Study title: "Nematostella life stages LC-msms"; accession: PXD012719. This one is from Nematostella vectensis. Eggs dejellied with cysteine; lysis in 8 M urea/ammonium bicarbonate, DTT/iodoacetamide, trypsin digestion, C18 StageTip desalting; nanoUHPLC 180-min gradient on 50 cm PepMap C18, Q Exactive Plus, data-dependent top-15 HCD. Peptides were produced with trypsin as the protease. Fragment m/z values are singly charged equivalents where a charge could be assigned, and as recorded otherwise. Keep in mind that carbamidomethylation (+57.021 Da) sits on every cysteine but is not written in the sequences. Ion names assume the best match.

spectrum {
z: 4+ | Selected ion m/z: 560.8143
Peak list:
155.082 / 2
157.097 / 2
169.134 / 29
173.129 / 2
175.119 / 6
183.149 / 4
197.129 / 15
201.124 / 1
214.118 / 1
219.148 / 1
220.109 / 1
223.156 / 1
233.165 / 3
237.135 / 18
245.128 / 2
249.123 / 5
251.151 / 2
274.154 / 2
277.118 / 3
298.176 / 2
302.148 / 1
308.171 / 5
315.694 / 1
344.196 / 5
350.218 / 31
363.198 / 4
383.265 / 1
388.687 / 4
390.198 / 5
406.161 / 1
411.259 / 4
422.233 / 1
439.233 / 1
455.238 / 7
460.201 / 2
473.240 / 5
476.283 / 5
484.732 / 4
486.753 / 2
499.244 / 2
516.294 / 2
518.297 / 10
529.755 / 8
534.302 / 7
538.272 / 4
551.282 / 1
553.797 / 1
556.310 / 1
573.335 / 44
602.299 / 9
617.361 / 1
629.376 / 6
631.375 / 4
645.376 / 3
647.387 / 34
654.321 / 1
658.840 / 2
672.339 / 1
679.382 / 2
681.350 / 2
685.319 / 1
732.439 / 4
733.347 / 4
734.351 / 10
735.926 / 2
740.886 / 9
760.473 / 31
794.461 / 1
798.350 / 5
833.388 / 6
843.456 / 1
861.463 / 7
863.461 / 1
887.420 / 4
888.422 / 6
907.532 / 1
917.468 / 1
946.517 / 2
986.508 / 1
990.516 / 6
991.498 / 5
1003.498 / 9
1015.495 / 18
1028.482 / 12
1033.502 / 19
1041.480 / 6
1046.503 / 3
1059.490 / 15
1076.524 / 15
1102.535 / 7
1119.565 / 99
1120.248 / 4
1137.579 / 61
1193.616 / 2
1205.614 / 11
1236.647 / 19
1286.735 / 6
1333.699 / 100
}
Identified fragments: 390.20: y3 | 518.30: y4 | 631.38: y5 | 861.46: y7 | 990.52: y8 | 1137.58: y9 | 1236.65: y10 | 1333.70: y11 | 740.89: y12++ | 237.14: b2 | 350.22: b3 | 534.30: b5 | 647.39: b6 | 760.47: b7 | 907.53: b8 | 843.46: y7-H2O | 422.23: y7-H2O++ | 486.75: y8-H2O++ | 1119.57: y9-H2O | 658.84: y11-NH3++ | 516.29: b5-H2O | 629.38: b6-H2O | 556.31: precursor-H2O++++ | 169.13: internal PV-CO | 173.13: internal SL-CO | 197.13: internal PV | 201.12: internal SL | 223.16: internal HI-CO | 245.13: internal FP | 249.12: internal FE-CO | 251.15: internal HI | 277.12: internal FE | 298.18: internal IPS | 344.20: internal FPV | 406.16: internal FEE | 411.26: internal IPSL | 473.24: internal PVFE
Top hit: VHIPSLLFPVFEETIKNEK, 0.99
Chemical formula: C106H166N24O29
Mass error: +1.3 ppm
Bonds covered: 13 of 18
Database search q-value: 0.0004
Protein: Phytanoyl-CoA dioxygenase (NEMVEDRAFT_v1g238707, A7RJA0)
Residues: 119-137
Taxon: Nematostella vectensis
Neutral mass: 2239.228 Da